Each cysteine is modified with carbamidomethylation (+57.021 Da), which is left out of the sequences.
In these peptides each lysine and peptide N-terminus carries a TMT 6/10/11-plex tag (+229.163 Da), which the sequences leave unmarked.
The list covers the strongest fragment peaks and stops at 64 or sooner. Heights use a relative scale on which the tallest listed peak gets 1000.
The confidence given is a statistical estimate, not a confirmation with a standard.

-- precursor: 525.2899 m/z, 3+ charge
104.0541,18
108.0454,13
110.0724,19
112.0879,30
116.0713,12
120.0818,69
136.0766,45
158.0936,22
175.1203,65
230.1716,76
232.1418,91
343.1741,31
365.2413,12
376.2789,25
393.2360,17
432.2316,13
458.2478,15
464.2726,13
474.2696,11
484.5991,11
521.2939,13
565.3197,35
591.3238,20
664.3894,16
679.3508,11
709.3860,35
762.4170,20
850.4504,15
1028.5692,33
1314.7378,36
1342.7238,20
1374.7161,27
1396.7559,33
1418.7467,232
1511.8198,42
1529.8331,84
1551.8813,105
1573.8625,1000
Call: YATVMGLLLEGR and a sodium ion in place of a proton (+21.982 Da), position not fixed by the fragments (probable, 90%)
Species: Cupriavidus necator
Measured neutral mass: 1572.848 Da
Labelled peaks: Imm-M at 104.0541 | Imm-R-NH3 at 112.0879 | Imm-Y at 136.0766 | y1-NH3 at 158.0936 | y1 at 175.1203 | tag ion at 230.1716 | y2 at 232.1418 | a1 at 365.2413 | b1 at 393.2360 | b2 at 464.2726 | b3 at 565.3197 | y11++ at 591.3238 | b4 at 664.3894 | y7-NH3 at 762.4170 | a10 at 1314.7378 | b10 at 1342.7238 | precursor at 1573.8625

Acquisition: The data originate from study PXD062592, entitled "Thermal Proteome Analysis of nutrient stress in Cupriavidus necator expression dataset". This sample is of Cupriavidus necator H16 origin. Cells lysed in urea or heated over a 30–100 °C gradient then lysed; tryptic digestion, TMT-10plex labelling for thermal profiling; nano-LC C18, 300 min gradient; Q Exactive positive mode, top-12 DDA HCD; MaxQuant search. Sample details: strain: H16; material: cells. Digested with trypsin. The data come from Q Exactive. The peak lists were processed by MaxQuant, which moves fragments of known charge to their 1+ m/z.